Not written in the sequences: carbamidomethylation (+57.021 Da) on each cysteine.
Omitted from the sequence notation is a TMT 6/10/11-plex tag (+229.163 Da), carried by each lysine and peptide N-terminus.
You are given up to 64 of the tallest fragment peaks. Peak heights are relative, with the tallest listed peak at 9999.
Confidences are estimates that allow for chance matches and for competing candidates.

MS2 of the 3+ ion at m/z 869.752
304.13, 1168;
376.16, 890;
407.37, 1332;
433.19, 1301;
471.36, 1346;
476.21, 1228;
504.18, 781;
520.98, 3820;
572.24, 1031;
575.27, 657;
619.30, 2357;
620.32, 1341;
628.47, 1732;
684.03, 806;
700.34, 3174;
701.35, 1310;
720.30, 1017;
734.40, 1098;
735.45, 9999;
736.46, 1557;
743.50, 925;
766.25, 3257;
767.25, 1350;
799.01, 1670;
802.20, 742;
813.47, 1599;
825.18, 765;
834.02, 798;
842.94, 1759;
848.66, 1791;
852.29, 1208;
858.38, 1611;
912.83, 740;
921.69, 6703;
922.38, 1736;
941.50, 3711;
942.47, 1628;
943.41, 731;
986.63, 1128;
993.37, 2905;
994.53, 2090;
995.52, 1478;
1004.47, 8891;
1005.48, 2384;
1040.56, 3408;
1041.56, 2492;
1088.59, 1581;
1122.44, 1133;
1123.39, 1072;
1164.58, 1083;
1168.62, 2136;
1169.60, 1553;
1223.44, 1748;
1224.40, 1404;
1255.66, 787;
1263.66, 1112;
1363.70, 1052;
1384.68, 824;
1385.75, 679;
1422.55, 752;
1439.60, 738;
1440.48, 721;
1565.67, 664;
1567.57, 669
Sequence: NDLQLQVQSETENLM(+15.99)DAEER, confident
Modified residues: oxidation on M15 | Theoretical neutral mass: 2606.2333 Da | Share of listed intensity explained: 59% | Neutral mass: 2606.234 Da
Explained peaks: 304.13: y2, 407.37: b5^2, 433.19: y3, 471.36: b6^2, 504.18: y4, 520.98: b7^2, 572.24: b3, 619.30: y5, 628.47: b9^2, 684.03: b10-H2O^2, 700.34: b4, 701.35: b4+i, 720.30: y12^2, 734.40: b11-H2O^2, 743.50: b11^2, 766.25: y6, 767.25: y6+i, 799.01: b12-H2O^2, 813.47: b5, 834.02: y14^2, 921.69: b14^2, 941.50: b6, 942.47: b6+i, 993.37: y8, 994.53: y8+i, 1040.56: b7, 1041.56: b7+i, 1122.44: y9, 1168.62: b8, 1169.60: b8+i, 1223.44: y10, 1224.40: y10+i, 1255.66: b9, 1384.68: b10, 1385.75: b10+i, 1422.55: y12-NH3, 1439.60: y12, 1440.48: y12+i, 1567.57: y13

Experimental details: Sample origin: Mus musculus. Proteolysis: trypsin. Note that the data were acquired on Orbitrap Fusion Lumos with CID fragmentation. The fragment scans are low resolution (about ±0.5 m/z).